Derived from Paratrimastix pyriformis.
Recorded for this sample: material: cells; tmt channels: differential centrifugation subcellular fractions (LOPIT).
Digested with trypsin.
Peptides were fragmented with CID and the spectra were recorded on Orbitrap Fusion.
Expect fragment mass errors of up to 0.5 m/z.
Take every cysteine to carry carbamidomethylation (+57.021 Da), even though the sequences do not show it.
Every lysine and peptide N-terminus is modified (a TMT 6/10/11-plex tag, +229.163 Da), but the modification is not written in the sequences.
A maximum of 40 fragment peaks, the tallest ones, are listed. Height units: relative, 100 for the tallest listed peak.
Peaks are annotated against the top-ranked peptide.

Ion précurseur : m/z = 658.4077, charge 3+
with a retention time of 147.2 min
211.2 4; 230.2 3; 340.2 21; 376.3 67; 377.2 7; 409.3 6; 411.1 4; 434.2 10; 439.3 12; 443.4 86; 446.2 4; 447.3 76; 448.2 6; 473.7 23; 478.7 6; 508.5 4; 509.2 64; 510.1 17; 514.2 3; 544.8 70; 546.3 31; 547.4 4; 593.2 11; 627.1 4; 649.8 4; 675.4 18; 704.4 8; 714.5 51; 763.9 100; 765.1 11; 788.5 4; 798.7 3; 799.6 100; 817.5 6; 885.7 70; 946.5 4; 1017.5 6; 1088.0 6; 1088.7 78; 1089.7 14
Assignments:
  763.9 b12++
  799.6 b13++
  443.4 y6++
  1088.7 b8
  447.3 y2
  885.7 y6
  544.8 b8++
  376.3 y1
  509.2 b7++
  714.5 b11++
  546.3 y3
  473.7 b6++
  675.4 y4
  1089.7 b8 13C
  593.2 b9++
  704.4 b4
  377.2 y1 13C
  448.2 y2 13C
  817.5 b5
  409.3 b5++
  478.7 y7++
  1017.5 b7
  946.5 b6
  788.5 y5
  547.4 y3 13C
  514.2 y8++
Candidate peptides:
1. IYVVLEAAPLEVAK (99%)
Elemental formula: C88[13C]8H159N17[15N]2O24
Calculated monoisotopic mass: 1972.2014 Da
Mass error: -0.1 ppm
Matched intensity: 90%
Bonds covered: 10 of 13
Species: Paratrimastix pyriformis
Neutral mass: 1972.201 Da
Order not fixed by the main ion series: I1-V4